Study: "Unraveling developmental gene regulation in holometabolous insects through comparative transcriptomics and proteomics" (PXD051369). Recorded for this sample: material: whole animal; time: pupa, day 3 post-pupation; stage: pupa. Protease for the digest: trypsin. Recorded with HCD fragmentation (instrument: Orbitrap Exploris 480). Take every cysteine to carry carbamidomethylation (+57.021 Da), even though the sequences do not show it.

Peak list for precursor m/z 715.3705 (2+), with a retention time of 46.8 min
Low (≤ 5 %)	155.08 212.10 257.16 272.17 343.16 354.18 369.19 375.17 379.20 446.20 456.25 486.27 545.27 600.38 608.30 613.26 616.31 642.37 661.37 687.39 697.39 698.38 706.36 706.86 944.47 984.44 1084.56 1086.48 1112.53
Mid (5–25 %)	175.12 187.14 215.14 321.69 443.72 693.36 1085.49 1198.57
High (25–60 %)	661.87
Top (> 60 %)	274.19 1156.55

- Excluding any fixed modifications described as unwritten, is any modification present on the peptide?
  No modification to report.

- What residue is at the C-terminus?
  Residue: arginine (R).

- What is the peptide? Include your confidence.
  TIITDEDRPDVR
Confidence: firm, 99%
Alternative assignments: nothing close

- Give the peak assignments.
  175.12 is y1+, 187.14 is a2+, 215.14 is b2+, 257.16 is y2-NH3+, 274.19 is y2+, 369.19 is int DRP, 379.20 is y6++, 443.72 is y7++, 486.27 is y4+, 608.30 is y10++, 642.37 is y5+, 706.36 is p-H2O++, 706.86 is p-NH3++, 944.47 is b8+, 984.44 is y8-NH3+, 1085.49 is y9-NH3+, 1156.55 is b10+, 1198.57 is y10-NH3+

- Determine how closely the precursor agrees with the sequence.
  Theoretical m/z 715.3677; mass error +3.9 ppm.

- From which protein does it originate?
  Microtubule-actin cross-linking factor 1 (A0A8R2R6I4), residues 1509 to 1520; it is shared, with other genes numbering 27.

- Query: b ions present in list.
  b2, b8 and b10.